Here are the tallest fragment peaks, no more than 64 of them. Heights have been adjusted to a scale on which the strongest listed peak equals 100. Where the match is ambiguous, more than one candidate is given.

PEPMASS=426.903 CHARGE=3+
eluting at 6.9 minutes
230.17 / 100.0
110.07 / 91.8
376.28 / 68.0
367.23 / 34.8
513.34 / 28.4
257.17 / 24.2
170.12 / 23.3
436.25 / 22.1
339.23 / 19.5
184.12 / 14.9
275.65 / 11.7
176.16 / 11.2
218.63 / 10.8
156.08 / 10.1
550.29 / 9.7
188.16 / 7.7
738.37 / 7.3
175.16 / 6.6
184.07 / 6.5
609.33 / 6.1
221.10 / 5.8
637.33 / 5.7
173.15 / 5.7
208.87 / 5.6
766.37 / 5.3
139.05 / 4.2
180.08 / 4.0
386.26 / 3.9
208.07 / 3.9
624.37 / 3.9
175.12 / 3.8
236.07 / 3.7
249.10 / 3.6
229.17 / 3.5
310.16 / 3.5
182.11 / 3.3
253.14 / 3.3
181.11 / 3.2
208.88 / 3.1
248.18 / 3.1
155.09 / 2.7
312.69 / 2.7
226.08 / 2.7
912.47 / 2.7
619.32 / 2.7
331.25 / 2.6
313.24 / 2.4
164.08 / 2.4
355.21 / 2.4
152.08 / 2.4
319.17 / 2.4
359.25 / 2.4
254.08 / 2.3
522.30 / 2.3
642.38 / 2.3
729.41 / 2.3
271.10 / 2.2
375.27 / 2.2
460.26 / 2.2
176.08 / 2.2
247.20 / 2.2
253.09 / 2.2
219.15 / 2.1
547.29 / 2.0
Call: [TMT6plex]-HS[Dehydrated]NSEHK[TMT6plex] 0.90
PTMs: a TMT 6/10/11-plex tag on the N-terminus, dehydration on S2 and a TMT 6/10/11-plex tag on K7
Formula: C49[13C]8H89N15[15N]2O16
Calculated mass: 1277.6882 Da
Explained intensity: 78%
Cleavages seen: 6 of 6
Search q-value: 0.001
Species: Homo sapiens
Measured neutral mass: 1277.687 Da
Order not shown by the fragments: none
Fragment matches:
- 110.07: immonium H
- 156.08: int(S[Dehydrated]N-CO)
- 184.07: int(S[Dehydrated]N)
- 184.12: b1^2
- 218.63: b2^2
- 230.17: cleaved tag
- 253.09: int(S[Dehydrated]NS-H2O)
- 257.17: y2^2
- 271.10: int(S[Dehydrated]NS)
- 275.65: b3^2
- 310.16: b4-H2O^2
- 312.69: y3-H2O^2
- 319.17: b4^2
- 339.23: a1
- 359.25: y1-NH3
- 367.23: b1
- 376.28: y1
- 436.25: b2
- 513.34: y2
- 522.30: a3
- 550.29: b3
- 609.33: a4
- 619.32: b4-H2O
- 624.37: y3-H2O
- 637.33: b4
- 642.38: y3
- 729.41: y4
- 738.37: a5
- 766.37: b5
- 912.47: y6

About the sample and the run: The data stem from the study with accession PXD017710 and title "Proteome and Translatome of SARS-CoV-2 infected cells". Biological source: Homo sapiens. Conditions of this sample: run type: fraction series; material: cells; fraction: 7. enzyme=trypsin. Instrument: Q Exactive HF; fragmentation: HCD.